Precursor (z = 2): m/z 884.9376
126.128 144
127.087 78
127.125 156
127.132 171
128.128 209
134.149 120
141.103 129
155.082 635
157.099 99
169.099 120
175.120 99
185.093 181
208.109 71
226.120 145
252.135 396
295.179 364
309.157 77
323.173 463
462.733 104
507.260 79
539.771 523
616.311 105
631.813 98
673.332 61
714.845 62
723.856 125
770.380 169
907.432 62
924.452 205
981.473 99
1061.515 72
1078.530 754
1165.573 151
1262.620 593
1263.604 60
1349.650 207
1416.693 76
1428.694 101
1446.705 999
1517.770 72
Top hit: PGPAPSPSPGPGPGPGASER, 99%
Mods: none
Precursor error: +3.7 ppm
Share of listed intensity explained: 87%
Cleavages seen: 13 of 19
Specificity: one end was not made by the enzyme
Assigned peaks:
mz,ion
175.120,y1
616.311,y6
673.332,y7
770.380,y8
924.452,y10
462.733,y10^2+
981.473,y11
1078.530,y12
539.771,y12^2+
1165.573,y13
1262.620,y14
631.813,y14^2+
1349.650,y15
1446.705,y16
723.856,y16^2+
155.082,b2
252.135,b3
323.173,b4
507.260,b6
907.432,y10-NH3
1061.515,y12-NH3
1428.694,y16-H2O
714.845,y16-H2O^2+
127.087,a2
295.179,a4
141.103,int PA-CO
157.099,int PS-CO
169.099,int PA
185.093,int PS
226.120,int GPA
309.157,int PGPG

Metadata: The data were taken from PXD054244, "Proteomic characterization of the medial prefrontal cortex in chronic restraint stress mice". The sample comes from Mus musculus. The sample: material: medial prefrontal cortex. The proteins were cleaved with trypsin. Instrument: Orbitrap Fusion Lumos.